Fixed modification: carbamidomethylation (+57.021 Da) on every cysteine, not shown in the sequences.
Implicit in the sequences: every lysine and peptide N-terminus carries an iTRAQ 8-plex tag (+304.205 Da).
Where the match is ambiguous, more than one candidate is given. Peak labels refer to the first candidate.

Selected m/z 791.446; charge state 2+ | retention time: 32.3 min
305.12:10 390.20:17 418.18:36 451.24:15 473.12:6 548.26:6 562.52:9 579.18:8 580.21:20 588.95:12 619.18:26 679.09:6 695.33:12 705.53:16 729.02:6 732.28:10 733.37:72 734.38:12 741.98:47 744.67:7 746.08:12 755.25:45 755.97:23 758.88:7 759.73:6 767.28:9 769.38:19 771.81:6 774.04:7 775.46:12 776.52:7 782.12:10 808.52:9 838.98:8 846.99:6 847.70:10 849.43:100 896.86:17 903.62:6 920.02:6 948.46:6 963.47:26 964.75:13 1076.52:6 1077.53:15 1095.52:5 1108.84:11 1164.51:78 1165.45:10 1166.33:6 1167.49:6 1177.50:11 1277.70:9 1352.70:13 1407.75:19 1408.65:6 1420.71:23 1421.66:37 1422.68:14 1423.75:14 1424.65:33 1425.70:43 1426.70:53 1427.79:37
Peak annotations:
  619.18 y5
  849.43 y7 +TE
  1077.53 y9 +LD
  1164.51 y10 +S
  418.18 b1 +I
  733.37 b4 +SLD
  963.47 b6 +TE
  1076.52 b7 +L
  1177.50 b8 +T
  1407.75 b10 +MV
  390.20 a1
  734.38 b4 M+1
  1165.45 y10 M+1
  1408.65 b10 M+1
Best candidate: ISLDTELTMVR, confident, 99%
Elemental formula: C61[13C]7H120N17[15N]O22S
Calculated monoisotopic mass: 1580.8750 Da
Cleavages seen: 7 of 10
From protein: Vacuolar transporter chaperone complex subunit 4 (VTC4, P47075)
Position in protein: 374-384
Taxon: Saccharomyces cerevisiae
Observed mass: 1580.877 Da
Residues whose order the peaks leave open: L3-D4, T5-E6, M9-V10

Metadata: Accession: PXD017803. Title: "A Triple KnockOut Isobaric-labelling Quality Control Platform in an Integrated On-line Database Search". The origin of the sample is Saccharomyces cerevisiae. Proteins were cut into peptides with trypsin. The fragments were produced by CID. MS2 resolution: low (0.5 m/z tolerance).